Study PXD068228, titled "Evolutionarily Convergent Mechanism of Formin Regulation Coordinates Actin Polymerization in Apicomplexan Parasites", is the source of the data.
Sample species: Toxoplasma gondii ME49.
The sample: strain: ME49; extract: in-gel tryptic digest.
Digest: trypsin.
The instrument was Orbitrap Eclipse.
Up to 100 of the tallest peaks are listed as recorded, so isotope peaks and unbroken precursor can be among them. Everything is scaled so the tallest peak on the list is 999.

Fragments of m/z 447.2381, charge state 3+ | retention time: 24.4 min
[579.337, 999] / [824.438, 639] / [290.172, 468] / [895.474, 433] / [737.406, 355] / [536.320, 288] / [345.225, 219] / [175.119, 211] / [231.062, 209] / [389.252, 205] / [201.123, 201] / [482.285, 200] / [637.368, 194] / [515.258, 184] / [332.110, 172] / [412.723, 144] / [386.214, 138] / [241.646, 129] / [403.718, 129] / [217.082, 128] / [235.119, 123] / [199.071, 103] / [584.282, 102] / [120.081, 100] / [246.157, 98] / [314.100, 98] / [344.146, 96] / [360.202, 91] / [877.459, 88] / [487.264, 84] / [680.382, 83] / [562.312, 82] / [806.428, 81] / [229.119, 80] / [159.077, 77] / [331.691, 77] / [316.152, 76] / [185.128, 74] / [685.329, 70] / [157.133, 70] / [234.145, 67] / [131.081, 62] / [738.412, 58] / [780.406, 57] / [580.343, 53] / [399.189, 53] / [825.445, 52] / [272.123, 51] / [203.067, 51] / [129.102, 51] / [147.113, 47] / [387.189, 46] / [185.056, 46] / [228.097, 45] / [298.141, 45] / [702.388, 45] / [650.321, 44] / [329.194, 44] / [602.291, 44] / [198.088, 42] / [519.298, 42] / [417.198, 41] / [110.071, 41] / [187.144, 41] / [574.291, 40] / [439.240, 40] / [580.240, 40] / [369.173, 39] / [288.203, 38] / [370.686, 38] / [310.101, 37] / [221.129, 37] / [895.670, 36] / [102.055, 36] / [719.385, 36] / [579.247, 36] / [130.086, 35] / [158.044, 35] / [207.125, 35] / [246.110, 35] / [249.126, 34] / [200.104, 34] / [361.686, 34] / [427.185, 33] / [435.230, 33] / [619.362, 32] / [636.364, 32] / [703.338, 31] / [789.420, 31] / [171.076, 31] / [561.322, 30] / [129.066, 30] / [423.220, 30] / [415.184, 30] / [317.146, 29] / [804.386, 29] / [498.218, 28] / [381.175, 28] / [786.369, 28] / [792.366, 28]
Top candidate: RATGESTTFTIR
Match confidence: very strong
Mods: none
Molecular formula: C56H94N18O20
Monoisotopic mass: 1338.6892 Da
Error: +2.5 ppm
Share of listed intensity explained: 20%
Backbone bonds with an ion: 9 of 11
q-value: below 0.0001
Species: Toxoplasma gondii
Precursor neutral mass: 1338.692 Da
Peak identities: 536.32 is y4; 175.12 is y1; 389.25 is y3; 637.37 is y5; 515.26 is b5; 386.21 is b4; 584.28 is b6-H2O; 120.08 is immonium F; 487.26 is a5; 685.33 is b7-H2O; 329.19 is b3; 602.29 is b6; 519.30 is y4-NH3; 574.29 is b11-H2O 2+; 288.20 is y2; 102.06 is immonium E; 249.13 is b5-H2O 2+; 619.36 is y5-H2O; 703.34 is b7; 804.39 is b8; 786.37 is b8-H2O
Likely also present: TNDLASGTPHVAR (3+, m/z 446.90): 246.16 is y2; 345.23 is y3; 482.29 is y4; 579.34 is y5; 680.38 is y6; 737.41 is y7; 824.44 is y8; 895.47 is y9